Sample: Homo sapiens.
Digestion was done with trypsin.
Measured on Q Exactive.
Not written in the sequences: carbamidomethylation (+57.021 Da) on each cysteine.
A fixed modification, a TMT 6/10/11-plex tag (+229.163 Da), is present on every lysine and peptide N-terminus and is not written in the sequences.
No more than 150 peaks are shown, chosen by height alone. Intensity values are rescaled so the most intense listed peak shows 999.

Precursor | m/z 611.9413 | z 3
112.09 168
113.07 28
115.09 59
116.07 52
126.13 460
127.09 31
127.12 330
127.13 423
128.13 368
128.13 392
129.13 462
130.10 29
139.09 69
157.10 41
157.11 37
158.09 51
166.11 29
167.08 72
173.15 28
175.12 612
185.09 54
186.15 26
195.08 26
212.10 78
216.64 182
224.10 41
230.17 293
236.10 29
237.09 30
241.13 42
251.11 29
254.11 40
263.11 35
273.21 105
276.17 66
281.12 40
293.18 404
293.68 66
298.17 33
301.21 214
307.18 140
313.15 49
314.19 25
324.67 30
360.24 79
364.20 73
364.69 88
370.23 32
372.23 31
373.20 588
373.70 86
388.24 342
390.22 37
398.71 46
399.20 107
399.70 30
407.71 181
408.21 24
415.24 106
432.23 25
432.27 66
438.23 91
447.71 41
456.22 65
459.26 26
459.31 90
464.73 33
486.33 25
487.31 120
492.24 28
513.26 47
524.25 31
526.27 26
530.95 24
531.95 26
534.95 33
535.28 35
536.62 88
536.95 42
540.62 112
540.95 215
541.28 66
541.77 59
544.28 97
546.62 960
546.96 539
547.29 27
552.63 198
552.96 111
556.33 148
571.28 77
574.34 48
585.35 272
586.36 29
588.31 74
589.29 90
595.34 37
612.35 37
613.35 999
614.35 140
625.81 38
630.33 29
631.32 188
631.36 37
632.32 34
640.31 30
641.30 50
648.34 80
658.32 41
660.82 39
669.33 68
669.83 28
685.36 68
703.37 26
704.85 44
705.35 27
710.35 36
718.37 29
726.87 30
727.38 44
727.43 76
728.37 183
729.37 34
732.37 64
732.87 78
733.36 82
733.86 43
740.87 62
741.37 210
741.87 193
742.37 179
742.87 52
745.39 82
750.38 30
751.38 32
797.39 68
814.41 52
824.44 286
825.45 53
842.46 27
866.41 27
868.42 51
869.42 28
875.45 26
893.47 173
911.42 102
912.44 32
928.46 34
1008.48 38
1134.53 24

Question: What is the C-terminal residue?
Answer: Arginine (R).

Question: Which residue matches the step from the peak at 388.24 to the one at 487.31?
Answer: The gap amounts to 99.07; the matching residue is valine (V) at residue mass 99.07.

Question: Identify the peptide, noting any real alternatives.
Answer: ASVS[Phospho]GPNS[Phospho]PSETRR (99%)

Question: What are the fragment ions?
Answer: 112.09 Imm-R-NH3, 126.13 reporter ion, 127.12 reporter ion, 127.13 reporter ion, 128.13 reporter ion, 128.13 reporter ion, 129.13 reporter ion, 157.10 internal PS-CO, 157.11 y1-H2O+, 158.09 y1-NH3+, 166.11 y2++, 167.08 internal PS-H2O, 175.12 y1+, 185.09 internal PS, 212.10 internal PN, 216.64 y3++, 230.17 cleaved tag, 273.21 a1+, 301.21 b1+, 314.19 y2-NH3+, 324.67 y5++, 360.24 a2+, 364.20 y6-H2O++, 364.69 y6-NH3++, 370.23 b2-H2O+, 373.20 y6++, 373.70 y6++ isotope, 388.24 b2+, 407.71 y7-H3PO4++, 408.21 y7-H3PO4++ isotope, 415.24 y3-NH3+, 432.27 y3+, 459.31 a3+, 464.73 y8-H3PO4++, 487.31 b3+, 513.26 y9-H3PO4++, 541.77 y10-H3PO4++, 544.28 y4-NH3+, 556.33 b4-H3PO4+, 571.28 internal PSETR, 630.33 y5-H2O+, 631.32 y5-NH3+, 632.32 y5-NH3+ isotope, 648.34 y5+, 727.38 y6-H2O+, 728.37 y6-NH3+, 729.37 y6-NH3+ isotope, 745.39 y6+, 814.41 y7-H3PO4+, 824.44 b7-H3PO4+, 825.45 b7-H3PO4+ isotope, 928.46 y8-H3PO4+